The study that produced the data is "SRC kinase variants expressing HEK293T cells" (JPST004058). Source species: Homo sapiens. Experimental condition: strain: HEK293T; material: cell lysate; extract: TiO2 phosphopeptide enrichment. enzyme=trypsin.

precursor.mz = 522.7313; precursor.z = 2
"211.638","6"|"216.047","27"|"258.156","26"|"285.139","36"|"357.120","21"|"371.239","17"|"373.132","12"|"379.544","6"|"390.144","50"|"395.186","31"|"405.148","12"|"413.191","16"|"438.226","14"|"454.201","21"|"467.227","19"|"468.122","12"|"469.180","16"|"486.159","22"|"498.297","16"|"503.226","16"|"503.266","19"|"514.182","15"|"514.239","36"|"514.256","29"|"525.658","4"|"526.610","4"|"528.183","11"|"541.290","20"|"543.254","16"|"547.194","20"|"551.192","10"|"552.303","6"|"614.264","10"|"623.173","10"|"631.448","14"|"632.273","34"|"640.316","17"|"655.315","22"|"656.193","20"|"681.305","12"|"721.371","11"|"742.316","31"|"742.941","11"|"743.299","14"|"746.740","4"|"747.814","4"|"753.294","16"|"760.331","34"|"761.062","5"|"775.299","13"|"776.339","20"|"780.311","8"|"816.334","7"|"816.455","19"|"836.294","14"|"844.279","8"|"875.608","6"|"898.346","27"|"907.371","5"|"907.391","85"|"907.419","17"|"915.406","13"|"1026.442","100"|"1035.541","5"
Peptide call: HFQELY(+79.97)K
Estimated probability: 99%
PTMs: phosphorylation on Y6
Formula: C46H66N11O15P
Theoretical neutral mass: 1043.4477 Da
Explained intensity: 37%
Backbone bonds with an ion: 6 of 6
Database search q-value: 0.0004
Protein match: Protein TASOR 2 (TASOR2, Q5VWN6)
Location: 209-215
Taxon: Homo sapiens
Order not shown by the fragments: none
Explained peaks:
b2: 285.139
y2: 390.144
b3-H2O: 395.186
b3: 413.191
y6++: 454.201
ELY(+79.97) internal: 486.159
y3: 503.226
y4-H2O: 614.264
y4: 632.273
b5: 655.315
y5-H2O: 742.316
y5-NH3: 743.299
y5: 760.331
b6: 898.346
y6: 907.391